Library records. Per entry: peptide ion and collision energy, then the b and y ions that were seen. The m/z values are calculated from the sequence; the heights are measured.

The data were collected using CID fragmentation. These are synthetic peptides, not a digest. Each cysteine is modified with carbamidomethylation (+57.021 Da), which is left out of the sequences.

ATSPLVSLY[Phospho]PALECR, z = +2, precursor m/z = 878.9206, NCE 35
1. pic 335.150 / 300 y2
2. pic 464.192 / 500 y3
3. pic 470.261 / 300 b5
4. pic 551.244 / 1600 y8²⁺
5. pic 569.329 / 1600 b6
6. pic 577.276 / 300 y4
7. pic 644.294 / 200 y10²⁺
8. pic 656.361 / 300 b7
9. pic 700.836 / 300 y11²⁺
10. pic 745.366 / 4700 y6
11. pic 749.362 / 6401 y12²⁺
12. pic 769.445 / 1000 b8
13. pic 792.878 / 2600 y13²⁺
14. pic 843.402 / 400 y14²⁺
15. pic 988.396 / 3501 y7
16. pic 1012.475 / 1801 b9
17. pic 1101.480 / 1700 y8
18. pic 1180.565 / 200 b11
19. pic 1188.512 / 10000 y9
20. pic 1287.580 / 1400 y10
21. pic 1293.649 / 300 b12
22. pic 1422.692 / 300 b13
23. pic 1497.717 / 100 y12
24. pic 1582.722 / 100 b14

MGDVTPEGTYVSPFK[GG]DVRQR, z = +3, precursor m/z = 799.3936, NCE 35
1. pic 304.096 / 700 b3
2. pic 403.165 / 300 b4
3. pic 458.260 / 100 y6²⁺
4. pic 459.279 / 100 y3
5. pic 504.212 / 1000 b5
6. pic 558.347 / 100 y4
7. pic 580.320 / 100 y8²⁺
8. pic 623.836 / 200 y9²⁺
9. pic 673.374 / 200 y5
10. pic 730.308 / 200 b7
11. pic 754.902 / 400 y11²⁺
12. pic 787.329 / 300 b8
13. pic 833.937 / 1100 y13²⁺
14. pic 898.458 / 500 y14²⁺
15. pic 946.984 / 10000 y15²⁺
16. pic 997.508 / 3501 y16²⁺
17. pic 1047.042 / 700 y17²⁺
18. pic 1047.502 / 200 b18²⁺
19. pic 1104.556 / 200 y18²⁺
20. pic 1133.067 / 400 y19²⁺

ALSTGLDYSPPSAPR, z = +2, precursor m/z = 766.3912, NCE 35
1. pic 272.172 / 700 y2
2. pic 343.209 / 200 y3
3. pic 430.241 / 200 y4
4. pic 527.294 / 500 y5
5. pic 543.314 / 400 b6
6. pic 624.346 / 10000 y6
7. pic 630.815 / 700 y12²⁺
8. pic 658.341 / 900 b7
9. pic 674.331 / 1801 y13²⁺
10. pic 711.378 / 3701 y7
11. pic 730.873 / 100 y14²⁺
12. pic 821.404 / 1000 b8
13. pic 874.442 / 1700 y8
14. pic 908.436 / 3701 b9
15. pic 989.469 / 2500 y9
16. pic 1005.489 / 200 b10
17. pic 1102.542 / 800 b11
18. pic 1159.574 / 800 y11
19. pic 1189.573 / 200 b12
20. pic 1260.622 / 1200 y12
21. pic 1347.654 / 200 y13

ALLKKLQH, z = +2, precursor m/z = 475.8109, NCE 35
1. pic 156.077 / 3882 y1
2. pic 185.128 / 2471 b2
3. pic 284.135 / 235 y2
4. pic 298.213 / 1059 b3
5. pic 327.208 / 941 y5²⁺
6. pic 383.750 / 10000 y6²⁺
7. pic 397.219 / 1530 y3
8. pic 398.276 / 1530 b7²⁺
9. pic 426.307 / 588 b4
10. pic 440.292 / 3059 y7²⁺
11. pic 525.314 / 4941 y4
12. pic 554.402 / 823 b5
13. pic 653.409 / 4707 y5
14. pic 667.487 / 1530 b6
15. pic 766.493 / 3765 y6
16. pic 795.545 / 6118 b7

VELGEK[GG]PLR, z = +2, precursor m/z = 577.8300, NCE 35
1. pic 175.119 / 200 y1
2. pic 229.118 / 1801 b2
3. pic 288.203 / 100 y2
4. pic 314.200 / 200 y4²⁺
5. pic 342.202 / 500 b3
6. pic 378.722 / 100 y5²⁺
7. pic 385.256 / 2900 y3
8. pic 399.224 / 200 b4
9. pic 407.233 / 600 y6²⁺
10. pic 463.775 / 10000 y7²⁺
11. pic 528.266 / 1600 b5
12. pic 627.394 / 2200 y4
13. pic 756.436 / 800 y5
14. pic 770.404 / 1500 b6
15. pic 813.458 / 3301 y6
16. pic 926.542 / 2500 y7
17. pic 980.541 / 500 b8

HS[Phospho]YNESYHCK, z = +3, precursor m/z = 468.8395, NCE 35
1. pic 147.113 / 600 y1
2. pic 222.605 / 2200 y3²⁺
3. pic 291.589 / 500 b4²⁺
4. pic 304.136 / 2100 y4²⁺
5. pic 305.065 / 1300 b2
6. pic 307.143 / 5200 y2
7. pic 347.652 / 9302 y5²⁺
8. pic 356.110 / 2200 b5²⁺
9. pic 399.626 / 1000 b6²⁺
10. pic 412.174 / 1801 y6²⁺
11. pic 444.202 / 10000 y3
12. pic 481.158 / 500 b7²⁺
13. pic 549.688 / 4399 b8²⁺
14. pic 550.727 / 1200 y8²⁺
15. pic 582.171 / 4700 b4
16. pic 607.266 / 7100 y4
17. pic 629.703 / 2900 b9²⁺
18. pic 634.226 / 1200 y9²⁺
19. pic 694.298 / 6099 y5
20. pic 711.213 / 3899 b5
21. pic 798.245 / 1000 b6
22. pic 823.340 / 700 y6
23. pic 961.309 / 700 b7

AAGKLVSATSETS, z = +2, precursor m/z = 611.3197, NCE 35
1. pic 207.098 / 700 y2
2. pic 328.198 / 300 b4
3. pic 336.140 / 200 y3
4. pic 423.172 / 1000 y4
5. pic 441.282 / 500 b5
6. pic 508.275 / 1200 b11²⁺
7. pic 524.220 / 2000 y5
8. pic 540.350 / 10000 b6
9. pic 558.798 / 9902 b12²⁺
10. pic 575.801 / 500 y12²⁺
11. pic 595.257 / 700 y6
12. pic 627.382 / 1400 b7
13. pic 682.289 / 5298 y7
14. pic 698.420 / 3201 b8
15. pic 781.357 / 900 y8
16. pic 799.467 / 3401 b9
17. pic 886.499 / 700 b10
18. pic 894.441 / 300 y9
19. pic 1015.542 / 2800 b11
20. pic 1079.558 / 300 y11

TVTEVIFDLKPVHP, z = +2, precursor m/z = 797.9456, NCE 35
1. pic 253.130 / 200 y2
2. pic 352.198 / 300 y3
3. pic 431.214 / 400 b4
4. pic 449.251 / 2100 y4
5. pic 530.282 / 700 b5
6. pic 533.308 / 100 y9²⁺
7. pic 577.346 / 1100 y5
8. pic 582.842 / 100 y10²⁺
9. pic 643.366 / 700 b6
10. pic 647.364 / 300 y11²⁺
11. pic 671.884 / 100 b12²⁺
12. pic 690.430 / 2200 y6
13. pic 697.888 / 1400 y12²⁺
14. pic 740.414 / 10000 b13²⁺
15. pic 747.422 / 100 y13²⁺
16. pic 790.435 / 100 b7
17. pic 805.457 / 200 y7
18. pic 905.461 / 900 b8
19. pic 952.525 / 1899 y8
20. pic 1018.546 / 1000 b9
21. pic 1065.609 / 1400 y9
22. pic 1146.641 / 300 b10
23. pic 1164.678 / 400 y10
24. pic 1243.693 / 100 b11
25. pic 1342.762 / 800 b12
26. pic 1479.821 / 200 b13

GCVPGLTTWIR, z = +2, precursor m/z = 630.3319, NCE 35
1. pic 218.059 / 900 b2
2. pic 288.203 / 100 y2
3. pic 317.128 / 1899 b3
4. pic 472.272 / 2400 y8²⁺
5. pic 474.282 / 300 y3
6. pic 521.806 / 800 y9²⁺
7. pic 575.330 / 400 y4
8. pic 584.286 / 800 b6
9. pic 601.821 / 400 y10²⁺
10. pic 676.378 / 900 y5
11. pic 685.334 / 300 b7
12. pic 786.381 / 200 b8
13. pic 789.462 / 100 y6
14. pic 846.483 / 300 y7
15. pic 943.536 / 10000 y8
16. pic 972.461 / 200 b9
17. pic 1042.604 / 400 y9
18. pic 1085.545 / 200 b10

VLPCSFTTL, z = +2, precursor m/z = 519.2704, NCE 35
1. pic 213.160 / 1539 b2
2. pic 233.150 / 3653 y2
3. pic 334.197 / 5770 y3
4. pic 470.243 / 3653 b4
5. pic 481.266 / 3845 y4
6. pic 557.275 / 2308 b5
7. pic 568.298 / 4038 y5
8. pic 704.344 / 10000 b6
9. pic 728.328 / 385 y6
10. pic 805.391 / 2692 b7
11. pic 825.381 / 2500 y7
12. pic 906.439 / 5000 b8

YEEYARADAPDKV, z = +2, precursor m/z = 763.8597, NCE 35
1. pic 246.181 / 800 y2
2. pic 293.113 / 500 b2
3. pic 322.666 / 500 y6²⁺
4. pic 361.208 / 200 y3
5. pic 422.156 / 900 b3
6. pic 458.261 / 2800 y4
7. pic 529.298 / 6201 y5
8. pic 535.233 / 100 b9²⁺
9. pic 553.285 / 400 y10²⁺
10. pic 583.759 / 400 b10²⁺
11. pic 585.219 / 200 b4
12. pic 617.807 / 1000 y11²⁺
13. pic 641.273 / 300 b11²⁺
14. pic 644.325 / 500 y6
15. pic 656.256 / 200 b5
16. pic 682.328 / 900 y12²⁺
17. pic 705.320 / 2100 b12²⁺
18. pic 715.362 / 2100 y7
19. pic 812.357 / 500 b6
20. pic 871.463 / 600 y8
21. pic 883.394 / 400 b7
22. pic 942.500 / 100 y9
23. pic 998.421 / 10000 b8
24. pic 1069.458 / 7900 b9
25. pic 1105.564 / 500 y10
26. pic 1234.606 / 400 y11
27. pic 1281.538 / 2600 b11
28. pic 1409.633 / 200 b12

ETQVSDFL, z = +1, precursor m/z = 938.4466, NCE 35
1. pic 359.156 / 800 b3
2. pic 458.225 / 1400 b4
3. pic 545.257 / 400 b5
4. pic 580.298 / 800 y5
5. pic 660.284 / 2200 b6
6. pic 708.356 / 1600 y6
7. pic 807.352 / 10000 b7
8. pic 809.404 / 100 y7

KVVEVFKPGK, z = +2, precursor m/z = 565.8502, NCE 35
1. pic 228.171 / 1000 b2
2. pic 301.187 / 3999 y3
3. pic 327.239 / 1000 b3
4. pic 429.282 / 1500 y4
5. pic 452.269 / 1000 y8²⁺
6. pic 456.282 / 1000 b4
7. pic 501.803 / 7998 y9²⁺
8. pic 555.350 / 1500 b5
9. pic 576.350 / 2500 y5
10. pic 675.419 / 3999 y6
11. pic 702.419 / 2000 b6
12. pic 804.461 / 5498 y7
13. pic 830.513 / 3501 b7
14. pic 903.530 / 10000 y8
15. pic 984.588 / 1000 b9
16. pic 1002.598 / 5000 y9